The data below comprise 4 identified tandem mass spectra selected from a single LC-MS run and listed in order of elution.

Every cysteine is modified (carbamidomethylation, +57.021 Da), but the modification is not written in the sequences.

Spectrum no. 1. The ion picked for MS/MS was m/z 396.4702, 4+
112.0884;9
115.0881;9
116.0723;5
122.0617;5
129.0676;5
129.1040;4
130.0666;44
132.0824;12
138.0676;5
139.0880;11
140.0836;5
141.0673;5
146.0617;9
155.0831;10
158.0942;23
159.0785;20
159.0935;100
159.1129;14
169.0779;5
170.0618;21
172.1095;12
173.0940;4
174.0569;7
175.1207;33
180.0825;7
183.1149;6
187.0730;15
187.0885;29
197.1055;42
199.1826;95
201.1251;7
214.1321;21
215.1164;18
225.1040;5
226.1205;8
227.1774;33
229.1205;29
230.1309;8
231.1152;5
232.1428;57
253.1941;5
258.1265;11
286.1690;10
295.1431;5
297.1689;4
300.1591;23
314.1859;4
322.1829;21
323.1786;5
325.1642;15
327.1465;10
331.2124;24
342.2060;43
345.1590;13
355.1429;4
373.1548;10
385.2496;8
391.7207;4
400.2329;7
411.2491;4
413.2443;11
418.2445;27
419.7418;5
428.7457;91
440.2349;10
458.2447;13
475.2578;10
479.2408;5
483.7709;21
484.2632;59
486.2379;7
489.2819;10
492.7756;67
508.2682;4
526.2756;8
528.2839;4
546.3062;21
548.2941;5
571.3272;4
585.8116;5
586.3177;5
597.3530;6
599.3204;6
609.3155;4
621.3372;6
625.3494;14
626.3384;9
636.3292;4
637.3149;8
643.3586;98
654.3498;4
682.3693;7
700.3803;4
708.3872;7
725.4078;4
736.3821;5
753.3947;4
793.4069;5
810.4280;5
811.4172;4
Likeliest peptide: LLDAWQGRPGASVGR
Confidence: 99%
Calculated monoisotopic mass: 1581.8376 Da
Fragment annotation: 112.0884 = imm R-NH3, 129.0676 = int(GA), 141.0673 = int(AS-H2O), 155.0831 = int(PG), 158.0942 = y(1)-NH3, 159.0785 = int(AS), 159.0935 = imm W, 175.1207 = y(1), 187.0730 = int(DA), 199.1826 = a(2), 201.1251 = int(LD-CO), 214.1321 = y(2)-H2O, 215.1164 = y(2)-NH3, 226.1205 = int(PGA), 227.1774 = b(2), 229.1205 = int(LD), 230.1309 = int(AW-CO), 232.1428 = y(2), 258.1265 = int(AW), 286.1690 = y(9)+++, 300.1591 = int(LDA), 314.1859 = y(3)-NH3, 322.1829 = y(7)++, 331.2124 = y(3), 342.2060 = b(3), 373.1548 = int(DAW), 385.2496 = a(4), 391.7207 = y(8)-NH3++, 400.2329 = y(8)++, 413.2443 = b(4), 418.2445 = y(4), 419.7418 = y(9)-H2O++, 428.7457 = y(9)++, 483.7709 = y(10)-H2O++, 484.2632 = y(10)-NH3++, 486.2379 = int(LDAW), 489.2819 = y(5), 492.7756 = y(10)++, 546.3062 = y(6), 571.3272 = a(5), 585.8116 = y(11)++, 586.3177 = y(11)++ iso1, 599.3204 = b(5), 621.3372 = y(12)++, 625.3494 = y(7)-H2O, 626.3384 = y(7)-NH3, 643.3586 = y(7)

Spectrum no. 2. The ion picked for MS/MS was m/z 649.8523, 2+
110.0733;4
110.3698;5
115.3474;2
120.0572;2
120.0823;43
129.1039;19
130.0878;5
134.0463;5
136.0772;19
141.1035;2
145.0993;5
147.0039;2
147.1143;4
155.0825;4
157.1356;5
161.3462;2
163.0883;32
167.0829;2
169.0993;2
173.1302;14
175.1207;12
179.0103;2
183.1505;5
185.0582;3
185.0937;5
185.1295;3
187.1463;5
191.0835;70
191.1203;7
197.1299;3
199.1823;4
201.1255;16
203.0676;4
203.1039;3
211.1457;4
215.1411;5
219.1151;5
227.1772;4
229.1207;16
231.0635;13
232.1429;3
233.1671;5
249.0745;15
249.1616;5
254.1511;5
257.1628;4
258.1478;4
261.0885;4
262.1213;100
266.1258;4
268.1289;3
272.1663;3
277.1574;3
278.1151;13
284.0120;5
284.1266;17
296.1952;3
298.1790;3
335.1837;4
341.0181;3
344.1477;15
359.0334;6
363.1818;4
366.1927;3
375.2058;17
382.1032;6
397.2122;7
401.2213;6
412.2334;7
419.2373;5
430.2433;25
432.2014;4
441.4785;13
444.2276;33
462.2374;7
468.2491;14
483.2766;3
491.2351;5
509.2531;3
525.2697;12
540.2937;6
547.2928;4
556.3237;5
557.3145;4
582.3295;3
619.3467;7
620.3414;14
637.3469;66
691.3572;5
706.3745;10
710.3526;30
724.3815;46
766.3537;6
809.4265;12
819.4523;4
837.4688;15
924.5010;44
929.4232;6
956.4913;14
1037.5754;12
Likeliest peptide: [+43.0058]-FALSLSPGAHQK
Confidence: 99%
Calculated monoisotopic mass: 1297.6779 Da
Fragment annotation: 110.0733 = imm H, 120.0823 = imm F, 129.1039 = y(1)-H2O, 130.0878 = y(1)-NH3, 147.1143 = y(1), 155.0825 = int(PG), 157.1356 = int(AL-CO), 163.0883 = a(1), 167.0829 = int(SP-H2O), 173.1302 = int(LS-CO), 185.0937 = int(SP), 185.1295 = int(AL), 191.0835 = b(1), 201.1255 = int(LS), 257.1628 = y(2)-H2O, 258.1478 = y(2)-NH3, 262.1213 = b(2), 266.1258 = int(HQ), 298.1790 = int(LSP), 363.1818 = int(PGAH), 375.2058 = b(3), 412.2334 = y(3), 419.2373 = y(8)++, 444.2276 = b(4)-H2O, 462.2374 = b(4), 483.2766 = y(4), 540.2937 = y(5), 557.3145 = b(5)-H2O, 637.3469 = y(6), 706.3745 = y(7)-H2O, 724.3815 = y(7), 819.4523 = y(8)-H2O, 837.4688 = y(8), 924.5010 = y(9), 1037.5754 = y(10)

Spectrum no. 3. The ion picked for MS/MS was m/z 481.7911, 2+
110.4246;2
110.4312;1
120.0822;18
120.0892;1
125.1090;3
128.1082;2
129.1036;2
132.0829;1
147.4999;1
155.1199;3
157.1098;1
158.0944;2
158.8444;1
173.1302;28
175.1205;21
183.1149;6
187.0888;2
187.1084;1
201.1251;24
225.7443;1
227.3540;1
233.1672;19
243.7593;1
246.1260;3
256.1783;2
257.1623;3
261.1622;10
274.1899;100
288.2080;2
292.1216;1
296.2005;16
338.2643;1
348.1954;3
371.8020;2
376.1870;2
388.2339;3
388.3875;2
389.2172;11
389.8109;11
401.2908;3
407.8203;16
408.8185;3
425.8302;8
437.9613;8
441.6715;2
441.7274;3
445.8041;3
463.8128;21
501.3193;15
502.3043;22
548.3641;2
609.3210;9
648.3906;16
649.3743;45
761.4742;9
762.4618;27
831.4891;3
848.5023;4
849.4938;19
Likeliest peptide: LSLFLN[+0.9840]VR
Confidence: 99%
Calculated monoisotopic mass: 961.5597 Da
Fragment annotation: 120.0822 = imm F, 157.1098 = y(1)-H2O, 158.0944 = y(1)-NH3, 173.1302 = a(2), 175.1205 = y(1), 183.1149 = b(2)-H2O, 201.1251 = b(2), 233.1672 = int(LF-CO), 256.1783 = y(2)-H2O, 257.1623 = y(2)-NH3, 261.1622 = int(LF), 274.1899 = y(2), 296.2005 = b(3)-H2O, 348.1954 = int(SLF), 389.2172 = y(3), 502.3043 = y(4), 649.3743 = y(5), 762.4618 = y(6), 831.4891 = y(7)-H2O, 849.4938 = y(7)

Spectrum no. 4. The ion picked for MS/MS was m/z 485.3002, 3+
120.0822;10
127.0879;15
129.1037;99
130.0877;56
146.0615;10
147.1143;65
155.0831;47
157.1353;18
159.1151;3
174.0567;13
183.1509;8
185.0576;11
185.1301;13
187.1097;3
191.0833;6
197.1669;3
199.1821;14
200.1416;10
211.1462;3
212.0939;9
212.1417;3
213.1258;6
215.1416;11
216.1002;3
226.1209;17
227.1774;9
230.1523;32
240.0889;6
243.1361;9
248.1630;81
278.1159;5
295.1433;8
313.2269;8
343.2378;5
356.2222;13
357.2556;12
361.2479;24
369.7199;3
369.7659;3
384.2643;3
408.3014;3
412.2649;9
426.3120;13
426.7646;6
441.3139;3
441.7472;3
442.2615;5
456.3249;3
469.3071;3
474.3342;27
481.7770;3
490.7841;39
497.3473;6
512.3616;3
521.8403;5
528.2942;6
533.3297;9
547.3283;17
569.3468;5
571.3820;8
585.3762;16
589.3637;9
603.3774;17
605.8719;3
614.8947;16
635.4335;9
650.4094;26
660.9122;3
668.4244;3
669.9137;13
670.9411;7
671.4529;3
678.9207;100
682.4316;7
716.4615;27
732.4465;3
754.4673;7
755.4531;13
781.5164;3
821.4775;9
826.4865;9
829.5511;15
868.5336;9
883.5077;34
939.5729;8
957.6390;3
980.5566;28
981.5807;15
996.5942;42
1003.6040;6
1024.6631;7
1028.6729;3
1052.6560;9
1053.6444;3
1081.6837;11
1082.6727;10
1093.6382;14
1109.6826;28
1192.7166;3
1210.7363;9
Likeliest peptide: PGASVGRLLELLTK
Confidence: 99%
Calculated monoisotopic mass: 1452.8664 Da
Fragment annotation: 127.0879 = a(2), 129.1037 = y(1)-H2O, 130.0877 = y(1)-NH3, 147.1143 = y(1), 155.0831 = b(2), 159.1151 = int(SV-CO), 187.1097 = int(SV), 199.1821 = int(LL-CO), 215.1416 = int(LT), 216.1002 = int(GAS), 226.1209 = b(3), 227.1774 = int(LL), 230.1523 = y(2)-H2O, 243.1361 = int(LE), 248.1630 = y(2), 295.1433 = b(4)-H2O, 343.2378 = y(3)-H2O, 356.2222 = int(LLE), 361.2479 = y(3), 369.7199 = b(8)++, 456.3249 = y(4)-H2O, 469.3071 = int(LLEL), 474.3342 = y(4), 481.7770 = b(10)-H2O++, 490.7841 = b(10)++, 521.8403 = y(9)++, 547.3283 = b(11)++, 603.3774 = y(5), 614.8947 = y(11)++, 650.4094 = y(12)++, 669.9137 = y(13)-H2O++, 678.9207 = y(13)++, 716.4615 = y(6), 829.5511 = y(7), 980.5566 = b(10), 1024.6631 = y(9)-H2O, 1093.6382 = b(11)

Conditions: Sampled organism(s): Homo sapiens. The digesting enzyme was trypsin. The technique used to fragment the peptides was HCD.